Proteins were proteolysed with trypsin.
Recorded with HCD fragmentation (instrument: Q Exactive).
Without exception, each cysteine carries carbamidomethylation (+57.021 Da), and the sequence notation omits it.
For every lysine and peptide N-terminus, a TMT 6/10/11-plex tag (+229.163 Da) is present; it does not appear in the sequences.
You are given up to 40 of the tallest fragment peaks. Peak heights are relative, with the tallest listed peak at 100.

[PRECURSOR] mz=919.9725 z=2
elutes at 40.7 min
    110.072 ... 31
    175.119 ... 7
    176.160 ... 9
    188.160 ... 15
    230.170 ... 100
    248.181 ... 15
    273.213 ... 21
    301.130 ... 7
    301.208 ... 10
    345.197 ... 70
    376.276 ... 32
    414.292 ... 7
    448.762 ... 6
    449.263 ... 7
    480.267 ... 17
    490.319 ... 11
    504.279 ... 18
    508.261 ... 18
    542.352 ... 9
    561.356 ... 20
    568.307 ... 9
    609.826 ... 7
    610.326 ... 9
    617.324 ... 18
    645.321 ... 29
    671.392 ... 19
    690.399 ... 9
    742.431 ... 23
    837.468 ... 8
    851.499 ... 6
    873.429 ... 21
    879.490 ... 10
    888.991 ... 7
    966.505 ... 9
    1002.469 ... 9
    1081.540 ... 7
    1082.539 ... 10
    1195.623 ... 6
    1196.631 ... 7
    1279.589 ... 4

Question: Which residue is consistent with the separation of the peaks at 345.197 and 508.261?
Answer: It works out to 163.064, which fits tyrosine (Y) (residue mass 163.063).

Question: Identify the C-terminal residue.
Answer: K = lysine.

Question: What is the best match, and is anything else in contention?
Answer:
  DYHLDEFEANK (very strong, 99%)

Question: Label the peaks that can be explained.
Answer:
110.07  H immonium
230.17  whole tag
301.13  YH internal
345.20  b1+
376.28  y1+
480.27  a2+
490.32  y2+
508.26  b2+
561.36  y3+
617.32  a3+
645.32  b3+
690.40  y4+
837.47  y5+
873.43  b5+
966.51  y6+
1002.47  b6+
1081.54  y7+